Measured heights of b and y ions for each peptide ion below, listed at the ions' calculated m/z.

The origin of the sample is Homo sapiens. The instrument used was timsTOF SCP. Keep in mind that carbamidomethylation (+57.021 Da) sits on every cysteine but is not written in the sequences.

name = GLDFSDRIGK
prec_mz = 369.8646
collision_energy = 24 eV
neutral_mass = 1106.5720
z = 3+
338.193[71] <y6 2+>
396.188[76] <b7 2+>
411.727[100] <y7 2+>
469.241[100] <y8 2+>
473.319[98] <y4>
588.346[67] <y5>
675.378[78] <y6>
791.368[97] <b7>
822.447[25] <y7>

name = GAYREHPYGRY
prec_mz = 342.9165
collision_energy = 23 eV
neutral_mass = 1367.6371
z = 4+
279.637[50] <y4 2+>
395.204[83] <y3>
461.214[66] <y7 2+>
516.238[66] <b9 2+>
558.267[78] <y4>
620.797[100] <y9 2+>
655.320[51] <y5>
656.315[35] <y10 2+>

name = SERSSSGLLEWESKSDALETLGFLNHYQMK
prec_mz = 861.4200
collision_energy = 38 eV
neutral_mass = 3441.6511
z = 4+
353.671[52] <y5 2+>
373.183[34] <b3>
402.696[75] <b8 2+>
406.212[63] <y3>
410.692[76] <y6 2+>
523.759[100] <b10 2+>
540.768[51] <y8 2+>
569.275[37] <y4>
569.279[92] <y9 2+>
616.799[40] <b11 2+>
681.320[53] <b12 2+>
691.301[41] <b7>
706.334[34] <y5>
740.866[86] <y12 2+>
788.884[52] <b14 2+>
804.385[43] <b8>
820.377[54] <y6>
832.400[58] <b15 2+>
889.913[91] <b16 2+>
917.469[44] <b9>
925.432[72] <b17 2+>
933.461[57] <y7>
933.956[23] <y16 2+>
981.974[51] <b18 2+>
1046.495[28] <b19 2+>
1046.511[25] <b10>
1080.530[5] <y8>
1106.041[49] <y19 2+>
1137.551[38] <y9>
1153.561[73] <b21 2+>

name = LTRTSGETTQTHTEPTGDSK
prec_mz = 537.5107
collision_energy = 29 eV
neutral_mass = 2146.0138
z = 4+
234.145[6] <y2>
373.196[99] <b7 2+>
604.294[59] <y6>
616.341[54] <b6>
651.302[100] <y12 2+>
745.384[67] <b7>
834.384[27] <y8>

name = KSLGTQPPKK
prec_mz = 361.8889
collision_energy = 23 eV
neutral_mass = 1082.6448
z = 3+
275.208[34] <y2>
329.218[53] <b3>
372.261[41] <y3>
386.240[74] <b4>
469.277[77] <b9 2+>
469.313[63] <y4>
487.287[100] <b5>
597.372[39] <y5>
615.346[48] <b6>
698.420[5] <y6>
755.441[62] <y7>

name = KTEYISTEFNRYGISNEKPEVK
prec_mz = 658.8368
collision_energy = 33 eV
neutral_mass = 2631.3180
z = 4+
246.181[40] <y2>
359.193[61] <b3>
422.232[62] <y7 2+>
472.277[85] <y4>
522.256[66] <b4>
550.801[75] <y10 2+>
600.372[33] <y5>
635.340[61] <b5>
685.341[45] <b11 2+>
722.372[64] <b6>
729.414[32] <y6>
766.873[54] <b12 2+>
767.405[52] <y13 2+>
795.383[76] <b13 2+>
823.420[48] <b7>
840.939[56] <y14 2+>
843.457[41] <y7>
851.925[51] <b14 2+>
905.460[100] <y15 2+>
930.489[30] <y8>
955.984[25] <y16 2+>
999.500[57] <y17 2+>
1016.984[62] <b17 2+>
1056.042[36] <y18 2+>
1129.558[21] <b19 2+>